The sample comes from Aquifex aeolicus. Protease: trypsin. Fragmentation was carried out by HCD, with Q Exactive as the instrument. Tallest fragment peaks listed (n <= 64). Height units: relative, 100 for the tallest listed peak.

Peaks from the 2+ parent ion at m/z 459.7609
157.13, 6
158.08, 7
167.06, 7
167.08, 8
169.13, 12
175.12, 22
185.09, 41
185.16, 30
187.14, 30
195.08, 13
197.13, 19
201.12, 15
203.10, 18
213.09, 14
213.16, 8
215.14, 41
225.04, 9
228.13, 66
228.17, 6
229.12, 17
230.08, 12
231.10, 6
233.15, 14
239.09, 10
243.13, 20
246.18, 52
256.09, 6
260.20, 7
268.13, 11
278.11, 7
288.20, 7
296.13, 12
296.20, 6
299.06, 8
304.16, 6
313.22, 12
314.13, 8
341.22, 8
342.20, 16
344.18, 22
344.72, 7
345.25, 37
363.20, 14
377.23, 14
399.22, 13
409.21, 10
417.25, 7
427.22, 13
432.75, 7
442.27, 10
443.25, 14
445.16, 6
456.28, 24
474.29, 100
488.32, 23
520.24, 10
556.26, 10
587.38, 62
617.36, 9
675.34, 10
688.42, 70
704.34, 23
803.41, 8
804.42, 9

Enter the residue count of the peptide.
The peptide has 8 residues.

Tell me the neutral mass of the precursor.
It is 917.507 Da, since (m/z − 1.00728) × 2 gives that value.

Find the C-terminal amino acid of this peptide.
The residue is lysine (K).

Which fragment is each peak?
246.18  y2
345.25  y3
474.29  y4
587.38  y5
688.42  y6
344.72  y6++
231.10  b2
228.17  y2-H2O
456.28  y4-H2O
213.09  b2-H2O
314.13  b3-H2O
427.22  b4-H2O
556.26  b5-H2O
203.10  a2
342.20  int(LEV)
344.18  int(TLE)
443.25  int(TLEV)

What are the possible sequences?
1. ETTLEVVK (0.99)

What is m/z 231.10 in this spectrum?
The ion at m/z 231.10 is b2, corresponding to the first 2 residues (ET), charge 1+.

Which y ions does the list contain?
y2, y3, y4, y5 and y6.